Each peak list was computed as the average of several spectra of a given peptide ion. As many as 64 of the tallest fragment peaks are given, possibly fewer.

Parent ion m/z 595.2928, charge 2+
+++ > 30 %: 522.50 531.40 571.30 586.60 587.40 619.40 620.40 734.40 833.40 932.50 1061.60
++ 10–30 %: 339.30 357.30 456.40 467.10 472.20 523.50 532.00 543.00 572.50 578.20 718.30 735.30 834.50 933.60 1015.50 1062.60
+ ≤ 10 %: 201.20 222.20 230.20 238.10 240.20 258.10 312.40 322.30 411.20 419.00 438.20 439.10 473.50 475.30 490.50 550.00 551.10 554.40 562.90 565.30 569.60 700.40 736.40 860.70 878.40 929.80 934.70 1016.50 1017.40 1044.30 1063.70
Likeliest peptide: KEVVDFC[Carbamidomethyl]HR
Est. probability: 99%
Modifications: carbamidomethylation on C7
Formula: C51H80N16O15S
Bonds covered: 8 of 8
Source protein: D-tagatose-1,6-bisphosphate aldolase subunit GatY (gatY, P0C8J6)
Position in protein: 118-126
Organism: Escherichia coli
Order taken from the database: none
Identified fragments:
312.40: y2 +HR
472.20: y3 +C[Carbamidomethyl]
619.40: y4 +F
734.40: y5 +D
833.40: y6 +V
932.50: y7 +V
467.10: y7(2+)
1061.60: y8 +E
531.40: y8(2+)
258.10: b2 +KE
357.30: b3 +V
456.40: b4 +V
571.30: b5 +D
718.30: b6 +F
878.40: b7 +C[Carbamidomethyl]
1015.50: b8 +H
240.20: b2-H2O
339.30: b3-H2O
438.20: b4-H2O
554.40: b5-NH3
700.40: b6-H2O
230.20: a2
586.60: precursor-H2O(2+)
620.40: y4 M+1
735.30: y5 M+1
834.50: y6 M+1
933.60: y7 M+1
1016.50: b8 M+1
1062.60: y8 M+1

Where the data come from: The sample is from Escherichia coli. Fragmented by CID. MS2 resolution: low (0.5 m/z tolerance).